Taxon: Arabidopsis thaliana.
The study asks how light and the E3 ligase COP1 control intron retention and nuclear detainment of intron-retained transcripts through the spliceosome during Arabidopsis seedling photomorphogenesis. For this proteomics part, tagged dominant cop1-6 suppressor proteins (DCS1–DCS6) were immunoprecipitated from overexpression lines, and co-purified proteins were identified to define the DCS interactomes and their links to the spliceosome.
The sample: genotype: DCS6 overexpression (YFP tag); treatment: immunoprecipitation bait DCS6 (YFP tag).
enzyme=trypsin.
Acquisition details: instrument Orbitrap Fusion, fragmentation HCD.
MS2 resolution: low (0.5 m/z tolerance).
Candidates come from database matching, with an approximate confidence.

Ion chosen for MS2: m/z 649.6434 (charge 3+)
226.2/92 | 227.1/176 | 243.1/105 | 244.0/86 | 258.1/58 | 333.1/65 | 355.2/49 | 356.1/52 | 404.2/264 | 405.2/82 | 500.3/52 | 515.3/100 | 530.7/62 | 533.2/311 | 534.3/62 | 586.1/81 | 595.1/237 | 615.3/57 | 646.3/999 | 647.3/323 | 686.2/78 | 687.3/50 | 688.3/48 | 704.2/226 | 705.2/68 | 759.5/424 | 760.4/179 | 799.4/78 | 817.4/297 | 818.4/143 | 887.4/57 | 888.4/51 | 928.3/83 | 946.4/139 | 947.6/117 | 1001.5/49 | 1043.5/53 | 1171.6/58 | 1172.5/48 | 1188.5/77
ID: (ac)-SDSDKELENQIIEAGEK
ID confidence: probable
Share of listed intensity explained: 83%
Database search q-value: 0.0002
Neutral mass: 1945.908 Da
Order taken from the database: S1-E6, G15-K17
Ions assigned:
333.1,y(3) +GEK
404.2,y(4) +A
533.2,y(5) +E
646.3,y(6) +I
759.5,y(7) +I
887.4,y(8) +Q
1001.5,y(9) +N
704.2,b(6)
817.4,b(7) +L
946.4,b(8) +E
530.7,b(9)²⁺ +N
1188.5,b(10) +Q
595.1,b(10)²⁺
258.1,y(2)-H2O
515.3,y(5)-H2O
227.1,b(2)-H2O
686.2,b(6)-H2O
928.3,b(8)-H2O
1043.5,b(9)-NH3
586.1,b(10)-H2O²⁺ or b(10)-NH3²⁺
405.2,y(4) isotope
534.3,y(5) isotope
647.3,y(6) isotope
705.2,b(6) isotope
760.4,y(7) isotope
818.4,b(7) isotope